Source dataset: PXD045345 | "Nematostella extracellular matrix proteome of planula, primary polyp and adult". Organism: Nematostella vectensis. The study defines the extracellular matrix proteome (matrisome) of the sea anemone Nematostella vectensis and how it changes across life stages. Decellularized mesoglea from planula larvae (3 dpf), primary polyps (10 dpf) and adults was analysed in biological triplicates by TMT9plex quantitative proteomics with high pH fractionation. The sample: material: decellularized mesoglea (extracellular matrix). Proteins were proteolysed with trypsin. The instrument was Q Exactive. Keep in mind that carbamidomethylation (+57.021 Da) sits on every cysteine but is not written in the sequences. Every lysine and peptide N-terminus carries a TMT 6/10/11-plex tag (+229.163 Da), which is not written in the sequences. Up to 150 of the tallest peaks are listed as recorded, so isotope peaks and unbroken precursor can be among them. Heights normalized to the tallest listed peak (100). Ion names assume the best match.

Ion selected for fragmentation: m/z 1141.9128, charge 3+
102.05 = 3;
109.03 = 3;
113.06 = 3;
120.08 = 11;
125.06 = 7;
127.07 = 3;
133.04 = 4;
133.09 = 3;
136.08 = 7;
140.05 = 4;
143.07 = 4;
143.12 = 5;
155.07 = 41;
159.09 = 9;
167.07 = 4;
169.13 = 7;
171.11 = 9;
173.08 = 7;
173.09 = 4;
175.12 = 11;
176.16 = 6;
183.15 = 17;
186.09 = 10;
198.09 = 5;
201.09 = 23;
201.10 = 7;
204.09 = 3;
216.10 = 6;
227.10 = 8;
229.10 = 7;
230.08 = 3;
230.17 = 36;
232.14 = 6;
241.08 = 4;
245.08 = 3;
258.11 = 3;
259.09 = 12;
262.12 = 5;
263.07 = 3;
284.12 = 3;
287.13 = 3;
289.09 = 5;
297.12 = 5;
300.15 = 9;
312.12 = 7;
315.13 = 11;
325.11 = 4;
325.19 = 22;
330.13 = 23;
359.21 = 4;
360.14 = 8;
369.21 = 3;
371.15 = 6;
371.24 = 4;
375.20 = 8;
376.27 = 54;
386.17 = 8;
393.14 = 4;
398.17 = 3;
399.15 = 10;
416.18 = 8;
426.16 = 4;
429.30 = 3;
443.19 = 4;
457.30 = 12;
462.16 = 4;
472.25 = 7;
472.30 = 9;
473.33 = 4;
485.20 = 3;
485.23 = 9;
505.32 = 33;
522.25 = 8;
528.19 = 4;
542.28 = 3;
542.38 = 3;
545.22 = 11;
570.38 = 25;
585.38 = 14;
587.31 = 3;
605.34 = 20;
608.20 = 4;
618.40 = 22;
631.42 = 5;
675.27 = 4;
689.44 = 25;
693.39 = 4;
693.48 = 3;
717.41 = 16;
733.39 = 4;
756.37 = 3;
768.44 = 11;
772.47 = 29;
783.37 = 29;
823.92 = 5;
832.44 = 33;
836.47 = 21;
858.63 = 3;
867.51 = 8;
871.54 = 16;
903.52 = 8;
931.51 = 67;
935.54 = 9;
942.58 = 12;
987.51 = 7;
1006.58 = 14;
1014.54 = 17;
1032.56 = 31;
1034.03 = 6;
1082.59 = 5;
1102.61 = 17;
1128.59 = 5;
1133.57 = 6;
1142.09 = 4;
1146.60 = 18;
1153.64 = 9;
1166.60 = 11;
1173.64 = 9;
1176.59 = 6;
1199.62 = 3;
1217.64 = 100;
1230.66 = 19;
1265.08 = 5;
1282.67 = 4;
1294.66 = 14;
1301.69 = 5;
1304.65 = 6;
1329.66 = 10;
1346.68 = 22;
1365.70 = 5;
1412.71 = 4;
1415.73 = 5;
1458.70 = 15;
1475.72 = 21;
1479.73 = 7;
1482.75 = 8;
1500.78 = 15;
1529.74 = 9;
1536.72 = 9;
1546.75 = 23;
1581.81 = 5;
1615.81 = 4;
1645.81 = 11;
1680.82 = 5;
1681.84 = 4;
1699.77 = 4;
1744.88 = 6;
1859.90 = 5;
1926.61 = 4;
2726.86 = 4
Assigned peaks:
y1 376.27
y2 505.32
y3 618.40
y4 689.44
y5 836.47
y6 935.54
y7 1006.58
y8 1166.60
y10 1294.66
y11 1365.70
y12 1479.73
b3 457.30
b4 570.38
b5 717.41
b6 832.44
b7 931.51
b8 1032.56
b9 1146.60
b10 1217.64
b11 1346.68
b12 1475.72
b13 1546.75
b14 1645.81
b15 1744.88
y5-CH4SO 772.47
y6-CH4SO 871.54
y7-CH4SO 942.58
y8-CH4SO 1102.61
y9-CH4SO 1173.64
y10-CH4SO 1230.66
b6-CH4SO 768.44
b7-CH4SO 867.51
b8-H2O 1014.54
b9-CH4SO 1082.59
b9-H2O 1128.59
b10-CH4SO 1153.64
b10-H2O 1199.62
b11-CH4SO 1282.67
b11-NH3 1329.66
b12-NH3 1458.70
b13-NH3 1529.74
a3 429.30
a4 542.38
a7 903.52
internal GI-CO 143.12
internal GI 171.11
internal AE-CO 173.09
internal NA 186.09
internal TN-H2O 198.09
internal AE 201.09
internal TN 216.10
internal EE-H2O 241.08
internal EE 259.09
internal M[+15.9949]D 263.07
internal TNA 287.13
internal GAC 289.09
internal NAE-H2O 297.12
internal EAV 300.15
internal AEE-H2O 312.12
internal NAE 315.13
internal AEE 330.13
internal AENA 386.17
internal TNAE 416.18
E immonium 102.05
C(cam) immonium 133.04
intact tag 230.17
Rank 1: GGIIM[+15.9949]DVTNAEEAVVAENAGACAVM[+15.9949]ALEK
Confidence in the match: 0.99
Also possible: none close
Mods: oxidation on M5 and oxidation on M25
Calculated monoisotopic mass: 3422.7137 Da
Backbone bonds with an ion: 24 of 28
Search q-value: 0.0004
From protein: pyridoxal 5'-phosphate synthase (glutamine hydrolyzing) (NEMVEDRAFT_v1g194582, A7SXL5)
Location: 54-82